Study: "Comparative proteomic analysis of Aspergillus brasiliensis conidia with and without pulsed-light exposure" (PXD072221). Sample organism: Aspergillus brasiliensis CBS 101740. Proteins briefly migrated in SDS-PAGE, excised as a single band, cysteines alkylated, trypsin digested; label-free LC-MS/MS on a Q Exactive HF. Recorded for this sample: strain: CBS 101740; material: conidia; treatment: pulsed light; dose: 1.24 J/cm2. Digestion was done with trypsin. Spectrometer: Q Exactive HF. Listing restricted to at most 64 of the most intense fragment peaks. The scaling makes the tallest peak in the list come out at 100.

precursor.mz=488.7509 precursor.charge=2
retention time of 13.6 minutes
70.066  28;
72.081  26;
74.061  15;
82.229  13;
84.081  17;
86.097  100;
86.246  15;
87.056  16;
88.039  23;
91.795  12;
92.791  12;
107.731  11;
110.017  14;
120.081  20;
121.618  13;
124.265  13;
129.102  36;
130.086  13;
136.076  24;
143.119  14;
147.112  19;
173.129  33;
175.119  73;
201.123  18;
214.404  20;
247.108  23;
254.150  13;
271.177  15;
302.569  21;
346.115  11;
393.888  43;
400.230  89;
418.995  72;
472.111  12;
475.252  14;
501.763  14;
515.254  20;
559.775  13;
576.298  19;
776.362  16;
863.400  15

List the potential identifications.
LSAETGVDGK
How sure: confident

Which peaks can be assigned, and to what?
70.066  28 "n/a";
72.081  26 "imm V";
74.061  15 "imm T";
82.229  13 "n/a";
84.081  17 "imm K-NH3";
86.097  100 "imm L/I";
86.246  15 "n/a";
87.056  16 "n/a";
88.039  23 "imm D";
91.795  12 "n/a";
92.791  12 "n/a";
107.731  11 "n/a";
110.017  14 "n/a";
120.081  20 "n/a";
121.618  13 "n/a";
124.265  13 "n/a";
129.102  36 "y(1)-H2O";
130.086  13 "y(1)-NH3";
136.076  24 "n/a";
143.119  14 "n/a";
147.112  19 "y(1)";
173.129  33 "a(2)";
175.119  73 "n/a";
201.123  18 "b(2)";
214.404  20 "n/a";
247.108  23 "n/a";
254.150  13 "b(3)-H2O";
271.177  15 "n/a";
302.569  21 "n/a";
346.115  11 "n/a";
393.888  43 "n/a";
400.230  89 "n/a";
418.995  72 "n/a";
472.111  12 "n/a";
475.252  14 "y(5)";
501.763  14 "n/a";
515.254  20 "n/a";
559.775  13 "n/a";
576.298  19 "y(6)";
776.362  16 "n/a";
863.400  15 "y(9)"

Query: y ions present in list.
y1, y5, y6 and y9.

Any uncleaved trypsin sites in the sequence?
None present.